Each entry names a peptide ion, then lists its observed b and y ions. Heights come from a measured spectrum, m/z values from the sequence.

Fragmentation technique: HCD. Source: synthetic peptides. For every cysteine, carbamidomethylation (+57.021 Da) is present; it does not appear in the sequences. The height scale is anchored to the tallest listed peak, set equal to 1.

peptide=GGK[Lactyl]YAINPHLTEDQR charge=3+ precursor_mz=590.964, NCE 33
115.050: 0.07 (b2)
175.119: 0.40 (y1)
303.178: 1.00 (y2)
315.166: 0.92 (b3)
418.204: 0.04 (y3)
449.723: 0.33 (y7 2+)
478.230: 0.10 (b4)
498.249: 0.43 (y8 2+)
547.247: 0.09 (y4)
549.267: 0.04 (b5)
555.270: 0.09 (y9 2+)
611.812: 0.10 (y10 2+)
612.822: 0.04 (b11 2+)
647.331: 0.12 (y11 2+)
648.295: 0.24 (y5)
728.863: 0.24 (y12 2+)
761.379: 0.38 (y6)
898.438: 0.17 (y7)
995.490: 0.52 (y8)
1109.533: 0.18 (y9)

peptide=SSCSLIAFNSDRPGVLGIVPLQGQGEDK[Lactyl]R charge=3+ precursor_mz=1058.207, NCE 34
175.071: 0.04 (b2)
175.119: 0.10 (y1)
375.235: 0.54 (y2)
490.262: 0.05 (y3)
600.304: 0.16 (y10 2+)
676.326: 0.07 (y5)
804.385: 0.06 (y6)
861.406: 0.25 (y7)
989.465: 0.11 (y8)
996.055: 0.19 (y18 2+)
1053.569: 0.04 (y19 2+)
1097.085: 0.03 (y20 2+)
1102.549: 0.06 (y9)
1154.106: 0.10 (y21 2+)
1185.118: 0.03 (b23 2+)
1199.601: 1.00 (y10)
1227.640: 0.34 (y22 2+)
1263.159: 0.49 (y23 2+)
1298.670: 0.16 (y11)
1319.701: 0.20 (y24 2+)
1376.243: 0.07 (y25 2+)
1419.759: 0.05 (y26 2+)
1468.775: 0.08 (y13)

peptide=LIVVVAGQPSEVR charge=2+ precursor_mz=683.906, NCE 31
175.119: 0.22 (y1)
227.175: 1.00 (b2)
274.187: 0.12 (y2)
326.244: 0.61 (b3)
403.230: 0.04 (y3)
425.312: 0.26 (b4)
471.754: 0.02 (y9 2+)
490.262: 0.02 (y4)
524.381: 0.07 (b5)
587.315: 0.41 (y5)
595.418: 0.01 (b6)
715.373: 0.08 (y6)
772.395: 0.68 (y7)
780.498: 0.01 (b8)
843.432: 0.80 (y8)
942.500: 0.67 (y9)
1041.569: 0.32 (y10)
1140.637: 0.25 (y11)
1253.721: 0.01 (y12)

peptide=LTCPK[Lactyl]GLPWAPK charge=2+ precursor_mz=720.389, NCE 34
147.113: 0.48 (y1)
215.139: 0.21 (b2)
244.166: 0.93 (y2)
315.203: 0.24 (y3)
533.308: 0.48 (y9 2+)
598.335: 0.83 (y5)
711.419: 0.06 (y6)
768.440: 0.36 (y7)
968.556: 0.11 (y8)
1065.609: 1.00 (y9)

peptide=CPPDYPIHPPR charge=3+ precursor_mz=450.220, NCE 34
175.119: 0.49 (y1)
185.116: 0.06 (y3 2+)
253.645: 0.20 (y4 2+)
258.091: 0.03 (b2)
272.172: 0.11 (y2)
310.187: 0.03 (y5 2+)
355.143: 0.03 (b3)
358.714: 0.18 (y6 2+)
369.224: 1.00 (y3)
440.245: 0.20 (y7 2+)
470.170: 0.06 (b4)
497.759: 0.03 (y8 2+)
506.283: 0.43 (y4)
546.285: 0.16 (y9 2+)
594.812: 0.05 (y10 2+)
619.367: 0.11 (y5)
633.234: 0.12 (b5)
716.420: 0.64 (y6)
730.286: 0.07 (b6)
879.484: 0.15 (y7)
994.510: 0.15 (y8)
1091.563: 0.03 (y9)

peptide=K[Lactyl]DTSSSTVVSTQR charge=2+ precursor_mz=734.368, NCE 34
175.119: 0.17 (y1)
303.178: 0.07 (y2)
316.150: 0.78 (b2)
404.225: 0.15 (y3)
417.198: 0.51 (b3)
491.257: 0.69 (y4)
504.230: 0.05 (b4)
590.326: 0.63 (y5)
591.262: 0.02 (b5)
678.294: 0.02 (b6)
689.394: 0.34 (y6)
779.342: 0.02 (b7)
790.442: 0.41 (y7)
877.474: 0.69 (y8)
964.506: 0.82 (y9)
1051.538: 0.78 (y10)
1152.585: 1.00 (y11)
1267.612: 0.49 (y12)

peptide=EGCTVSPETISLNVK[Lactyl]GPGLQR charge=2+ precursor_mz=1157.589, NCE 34
175.119: 0.23 (y1)
303.178: 0.09 (y2)
448.150: 0.05 (b4)
570.336: 0.22 (y5)
627.357: 0.59 (y6)
827.473: 0.39 (y7)
926.542: 0.22 (y8)
1040.585: 0.35 (y9)
1153.669: 0.21 (y10)
1240.701: 0.80 (y11)
1353.785: 0.20 (y12)
1454.833: 0.25 (y13)
1583.875: 0.06 (y14)
1680.928: 1.00 (y15)
1767.960: 0.58 (y16)

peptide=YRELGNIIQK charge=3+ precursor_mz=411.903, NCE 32
138.089: 0.08 (y2 2+)
147.113: 0.90 (y1)
251.173: 0.11 (y4 2+)
275.171: 0.63 (y2)
308.195: 0.03 (y5 2+)
320.172: 0.22 (b2)
367.185: 0.26 (b6 2+)
388.255: 0.80 (y3)
449.214: 0.48 (b3)
501.340: 0.33 (y4)
562.298: 0.28 (b4)
615.382: 0.08 (y5)
619.320: 0.38 (b5)
672.404: 0.13 (y6)
733.363: 1.00 (b6)
846.447: 0.19 (b7)
914.531: 0.01 (y8)
959.531: 0.03 (b8)

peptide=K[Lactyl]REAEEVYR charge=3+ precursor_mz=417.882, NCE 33
175.119: 0.79 (y1)
179.116: 0.05 (b2 2+)
243.637: 0.18 (b3 2+)
279.156: 0.15 (b4 2+)
338.182: 1.00 (y2)
343.677: 0.06 (b5 2+)
357.224: 0.21 (b2)
437.251: 0.70 (y3)
486.267: 0.58 (b3)
526.262: 0.05 (y8 2+)
557.304: 0.76 (b4)
566.293: 0.79 (y4)
686.347: 0.53 (b5)
695.336: 0.11 (y5)
815.389: 0.26 (b6)